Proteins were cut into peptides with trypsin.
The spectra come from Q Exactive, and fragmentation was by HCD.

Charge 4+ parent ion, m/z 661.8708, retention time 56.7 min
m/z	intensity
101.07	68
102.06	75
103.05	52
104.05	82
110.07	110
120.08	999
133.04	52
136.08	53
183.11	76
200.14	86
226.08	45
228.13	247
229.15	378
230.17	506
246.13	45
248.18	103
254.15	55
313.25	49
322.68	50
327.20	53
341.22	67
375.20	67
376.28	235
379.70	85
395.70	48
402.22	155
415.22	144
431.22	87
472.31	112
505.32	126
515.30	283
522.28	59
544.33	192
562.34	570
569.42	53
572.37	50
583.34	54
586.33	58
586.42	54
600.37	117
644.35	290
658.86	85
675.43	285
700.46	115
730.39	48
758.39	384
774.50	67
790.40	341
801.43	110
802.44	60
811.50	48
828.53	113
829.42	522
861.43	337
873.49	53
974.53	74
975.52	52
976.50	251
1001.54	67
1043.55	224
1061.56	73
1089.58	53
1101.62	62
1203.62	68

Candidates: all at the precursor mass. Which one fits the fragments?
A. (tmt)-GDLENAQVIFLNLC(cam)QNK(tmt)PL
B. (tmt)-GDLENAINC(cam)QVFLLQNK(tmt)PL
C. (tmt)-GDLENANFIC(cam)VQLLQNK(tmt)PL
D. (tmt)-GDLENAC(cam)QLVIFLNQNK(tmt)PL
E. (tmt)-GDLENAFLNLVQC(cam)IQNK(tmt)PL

E

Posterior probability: 0.99
Identified fragments: 101.07 -> Imm-Q, 102.06 -> Imm-E, 120.08 -> Imm-F, 133.04 -> Imm-C(cam), 229.15 -> y2, 230.17 -> cleaved tag, 327.20 -> NLV internal, 341.22 -> LNL internal, 375.20 -> FLN internal, 402.22 -> b2, 515.30 -> b3, 586.42 -> y3, 600.37 -> QNK(tmt) internal, 644.35 -> b4, 700.46 -> y4, 730.39 -> a5, 758.39 -> b5, 801.43 -> a6, 828.53 -> y5, 829.42 -> b6, 976.50 -> b7, 1089.58 -> b8, 1101.62 -> y7, 1203.62 -> b9